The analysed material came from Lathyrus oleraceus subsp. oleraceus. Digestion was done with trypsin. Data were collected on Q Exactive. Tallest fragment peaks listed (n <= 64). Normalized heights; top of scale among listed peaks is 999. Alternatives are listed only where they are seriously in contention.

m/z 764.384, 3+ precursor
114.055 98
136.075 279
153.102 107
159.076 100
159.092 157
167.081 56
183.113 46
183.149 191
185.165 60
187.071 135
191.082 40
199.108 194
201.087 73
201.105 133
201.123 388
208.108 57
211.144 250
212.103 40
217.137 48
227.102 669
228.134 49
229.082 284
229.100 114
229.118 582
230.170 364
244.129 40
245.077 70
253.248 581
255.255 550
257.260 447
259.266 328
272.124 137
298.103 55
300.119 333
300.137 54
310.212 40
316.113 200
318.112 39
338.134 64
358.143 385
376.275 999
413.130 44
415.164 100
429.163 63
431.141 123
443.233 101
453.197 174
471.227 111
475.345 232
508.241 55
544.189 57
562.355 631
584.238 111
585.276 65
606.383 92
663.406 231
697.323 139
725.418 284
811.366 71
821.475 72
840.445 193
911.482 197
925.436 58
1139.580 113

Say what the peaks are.
376.275: y1 +K(tmt), 562.355: y2 +W, 725.418: y3 +Y, 840.445: y4 +D, 911.482: y5 +A, 1139.580: y7 +PM, 229.118: b2 +VE, 925.436: b8, 201.123: a2, 300.137: int(PMA), 318.112: int(MAD), 358.143: int(PEM), 415.164: int(PMAD), 453.197: int(PEPE), 471.227: int(PEMI), 584.238: int(PEPEM), 697.323: int(PEPEMI), 136.075: immonium Y, 159.092: immonium W, 230.170: whole tag

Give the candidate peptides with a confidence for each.
  VEIPEPEMINPMADYWK(tmt) (prob. 99%)

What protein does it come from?
Oil body-associated protein 2A (KIW84_015179, A0A9D5BQ22, Pisum sativum), residues 208 to 224.

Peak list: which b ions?
b2 and b8.